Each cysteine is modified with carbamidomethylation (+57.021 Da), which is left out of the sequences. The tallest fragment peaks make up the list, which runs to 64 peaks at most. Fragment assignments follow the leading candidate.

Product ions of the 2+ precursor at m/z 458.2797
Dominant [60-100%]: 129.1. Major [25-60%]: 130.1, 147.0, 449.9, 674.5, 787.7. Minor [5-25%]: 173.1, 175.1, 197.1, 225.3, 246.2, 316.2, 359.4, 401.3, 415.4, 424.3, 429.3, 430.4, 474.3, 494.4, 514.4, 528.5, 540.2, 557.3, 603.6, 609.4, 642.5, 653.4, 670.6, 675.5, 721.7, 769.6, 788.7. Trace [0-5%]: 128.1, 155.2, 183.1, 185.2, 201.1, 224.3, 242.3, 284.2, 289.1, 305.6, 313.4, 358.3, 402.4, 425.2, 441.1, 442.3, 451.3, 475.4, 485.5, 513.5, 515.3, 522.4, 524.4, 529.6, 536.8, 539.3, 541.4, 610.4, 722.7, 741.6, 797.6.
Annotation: {"y1-H2O": 129.1, "y1": 147.0, "b2-H2O": 224.3, "b2-NH3": 225.3, "b2": 242.3, "y2": 246.2, "b3": 313.4, "y3": 359.4, "b4-H2O": 424.3, "y4": 474.3, "y4 isotope": 475.4, "b5-H2O": 539.3, "b5": 557.3, "b6-NH3": 653.4, "b6": 670.6, "y6": 674.5, "y6 isotope": 675.5, "b7": 769.6, "y7": 787.7, "y7 isotope": 788.7}
Leading candidate: KLAEDIVK
How sure: confident
Formula: C41H74N10O13
Calculated mass: 914.5437 Da
Cleavages seen: 7 of 7
Observed mass: 914.545 Da
Residues the ladder does not order: none

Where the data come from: The material is from Methylorubrum extorquens PA1. Sample conditions: strain: PA1; material: bacterial cells. The enzyme used for digestion was trypsin. How were the spectra acquired? On Orbitrap Fusion, using HCD. Fragment m/z values are accurate only to about 0.5.